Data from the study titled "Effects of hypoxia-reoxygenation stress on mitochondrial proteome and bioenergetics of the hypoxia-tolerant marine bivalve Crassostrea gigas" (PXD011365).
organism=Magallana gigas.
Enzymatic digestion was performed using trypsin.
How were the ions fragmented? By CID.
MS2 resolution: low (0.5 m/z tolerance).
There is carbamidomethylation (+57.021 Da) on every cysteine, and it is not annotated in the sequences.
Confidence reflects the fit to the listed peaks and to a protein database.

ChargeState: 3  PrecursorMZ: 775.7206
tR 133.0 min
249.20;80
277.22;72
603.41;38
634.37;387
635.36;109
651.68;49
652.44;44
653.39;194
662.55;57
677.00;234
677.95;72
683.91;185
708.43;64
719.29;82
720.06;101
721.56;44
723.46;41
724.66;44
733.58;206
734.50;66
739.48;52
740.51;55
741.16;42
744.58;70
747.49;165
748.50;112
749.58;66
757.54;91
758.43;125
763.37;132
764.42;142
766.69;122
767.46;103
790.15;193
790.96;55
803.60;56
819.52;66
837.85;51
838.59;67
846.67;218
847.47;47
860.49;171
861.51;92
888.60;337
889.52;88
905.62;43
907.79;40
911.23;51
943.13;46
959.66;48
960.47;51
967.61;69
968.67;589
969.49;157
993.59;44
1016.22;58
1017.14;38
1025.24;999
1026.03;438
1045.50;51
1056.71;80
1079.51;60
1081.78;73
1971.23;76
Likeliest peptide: YLLCTDDADREILLPFDQK
Assignment confidence: 0.99
Calculated mass: 2324.1358 Da | Intensity explained: 54% | Bond coverage: 8 of 18 | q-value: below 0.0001 | Measured neutral mass: 2324.140 Da | Order taken from the database: L3-C4, T5-D6, D7-E11, P15-K19
Fragment assignments:
634.37	y5
747.49	y6
860.49	y7
888.60	y15(2+)
1025.24	y17(2+)
683.91	y17(3+)
721.56	y18(3+)
277.22	b2
766.69	b6
677.00	b11(2+)
733.58	b12(2+)
790.15	b13(2+)
846.67	b14(2+)
1016.22	y17-H2O(2+)
603.41	b10-H2O(2+)
249.20	a2
968.67	y16(2+) or b16(2+)
635.36	y5 iso1
861.51	y7 iso1